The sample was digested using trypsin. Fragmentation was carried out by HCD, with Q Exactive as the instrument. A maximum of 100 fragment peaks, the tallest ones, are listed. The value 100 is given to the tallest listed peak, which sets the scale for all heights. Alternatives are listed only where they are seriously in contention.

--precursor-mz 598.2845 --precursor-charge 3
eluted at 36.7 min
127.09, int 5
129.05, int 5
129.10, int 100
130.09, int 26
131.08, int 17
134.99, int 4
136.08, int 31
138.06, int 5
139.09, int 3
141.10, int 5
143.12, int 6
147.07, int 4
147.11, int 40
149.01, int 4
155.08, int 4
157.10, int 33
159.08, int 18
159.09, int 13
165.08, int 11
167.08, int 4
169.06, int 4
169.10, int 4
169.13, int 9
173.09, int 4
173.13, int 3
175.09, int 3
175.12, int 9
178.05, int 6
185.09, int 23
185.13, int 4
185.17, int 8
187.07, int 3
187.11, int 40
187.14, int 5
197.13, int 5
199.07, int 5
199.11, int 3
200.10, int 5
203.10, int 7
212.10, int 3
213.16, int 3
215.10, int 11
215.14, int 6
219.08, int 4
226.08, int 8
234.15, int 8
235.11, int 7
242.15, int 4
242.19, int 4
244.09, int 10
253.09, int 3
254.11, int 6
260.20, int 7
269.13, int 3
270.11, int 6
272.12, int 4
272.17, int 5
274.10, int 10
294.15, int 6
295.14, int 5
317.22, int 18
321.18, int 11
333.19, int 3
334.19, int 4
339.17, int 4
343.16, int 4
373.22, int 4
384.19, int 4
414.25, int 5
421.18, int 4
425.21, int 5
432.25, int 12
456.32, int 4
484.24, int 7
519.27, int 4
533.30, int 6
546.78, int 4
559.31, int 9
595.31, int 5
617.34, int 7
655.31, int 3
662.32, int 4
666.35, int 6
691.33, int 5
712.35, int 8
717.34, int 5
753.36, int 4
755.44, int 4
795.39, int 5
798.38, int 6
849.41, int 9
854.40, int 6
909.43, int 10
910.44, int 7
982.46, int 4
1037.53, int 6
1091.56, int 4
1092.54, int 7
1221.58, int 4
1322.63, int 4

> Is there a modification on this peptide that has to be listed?
Negative.

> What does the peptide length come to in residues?
A total of 17 residues.

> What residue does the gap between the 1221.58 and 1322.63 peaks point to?
The gap comes to 101.05. The residue that fits is threonine (T), residue mass 101.05.

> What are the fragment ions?
mz,ion
147.11,y1
234.15,y2
321.18,y3
484.24,y4
712.35,y6
849.41,y7
425.21,y7²⁺
1092.54,y10
1221.58,y11
1322.63,y12
185.09,b2
272.12,b3
343.16,b4
655.31,b13²⁺
129.10,y1-H2O
130.09,y1-NH3
717.34,y13-NH3²⁺
167.08,b2-H2O
254.11,b3-H2O
157.10,a2
274.10,internal EGS
384.19,internal PSAQ
136.08,imm(Y)

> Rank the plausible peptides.
SPSAQTEGSVHDLYSSK, probability 99%

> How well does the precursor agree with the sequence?
Error in ppm: +2.3 (calculated m/z 598.2831).

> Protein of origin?
Inosine-5'-monophosphate dehydrogenase (guaB, Q1PUU5, Kuenenia stuttgartiensis), residues 484 to 500.

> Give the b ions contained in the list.
b2, b3, b4 and b13.

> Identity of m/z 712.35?
The ion at m/z 712.35 is y6, corresponding to the last 6 residues (DLYSSK), charge 1+.